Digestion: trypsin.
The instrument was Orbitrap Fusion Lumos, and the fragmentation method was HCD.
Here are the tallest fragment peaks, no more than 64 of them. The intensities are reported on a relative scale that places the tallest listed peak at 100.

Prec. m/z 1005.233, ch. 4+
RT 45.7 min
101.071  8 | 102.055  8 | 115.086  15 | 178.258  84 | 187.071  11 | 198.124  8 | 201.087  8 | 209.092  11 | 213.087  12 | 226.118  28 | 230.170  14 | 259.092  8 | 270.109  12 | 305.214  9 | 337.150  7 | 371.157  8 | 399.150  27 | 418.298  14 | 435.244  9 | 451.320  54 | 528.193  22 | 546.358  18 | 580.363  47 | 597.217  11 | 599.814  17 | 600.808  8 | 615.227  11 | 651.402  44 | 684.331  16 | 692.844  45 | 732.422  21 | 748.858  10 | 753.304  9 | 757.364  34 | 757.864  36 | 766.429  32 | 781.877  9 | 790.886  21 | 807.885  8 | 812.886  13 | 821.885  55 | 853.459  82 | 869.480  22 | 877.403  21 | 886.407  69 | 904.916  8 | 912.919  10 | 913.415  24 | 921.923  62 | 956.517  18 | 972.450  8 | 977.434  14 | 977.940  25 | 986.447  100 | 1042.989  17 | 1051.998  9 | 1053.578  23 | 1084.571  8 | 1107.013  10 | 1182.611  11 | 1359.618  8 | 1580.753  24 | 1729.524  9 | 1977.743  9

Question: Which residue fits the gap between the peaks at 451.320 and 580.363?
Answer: That is a gap of 129.043, so it matches glutamate (E) (residue mass 129.043).

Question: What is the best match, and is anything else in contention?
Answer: [+304.2071]-LQGEHSQNGEEEEAEIQPQPDGEESISDAEK[+304.2071] (confidence 0.99)

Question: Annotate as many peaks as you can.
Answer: 101.07 Q immonium | 102.06 E immonium | 187.07 int GE | 198.12 int QP-CO | 201.09 int EA | 213.09 int PD | 226.12 int QP | 259.09 int EE | 270.11 int PDG | 305.21 intact tag | 399.15 int PDGE | 418.30 b1 | 435.24 b5²⁺ | 451.32 y1 | 528.19 int PDGEE | 546.36 b2 | 580.36 y2 | 599.81 b8²⁺ | 615.23 int PDGEES | 651.40 y3 | 684.33 b10-NH3²⁺ | 692.84 b10²⁺ | 732.42 b4 | 748.86 b11-NH3²⁺ | 757.36 b11²⁺ | 757.86 b11²⁺ 13C | 766.43 y4 | 781.88 y12-H2O²⁺ | 790.89 y12²⁺ | 812.89 b12-H2O²⁺ | 821.89 b12²⁺ | 853.46 y5 | 869.48 b5 | 877.40 b13-H2O²⁺ | 886.41 b13²⁺ | 912.92 b14-H2O²⁺ | 913.42 b14-NH3²⁺ | 921.92 b14²⁺ | 956.52 b6 | 977.43 b15-H2O²⁺ | 977.94 b15-NH3²⁺ | 986.45 b15²⁺ | 1042.99 b16²⁺ | 1053.58 y7 | 1084.57 b7 | 1107.01 b17²⁺ | 1182.61 y8 | 1580.75 y12

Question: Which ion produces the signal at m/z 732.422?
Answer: You are looking at b4 at m/z 732.422, which corresponds to the first 4 residues (LQGE), charge 1+.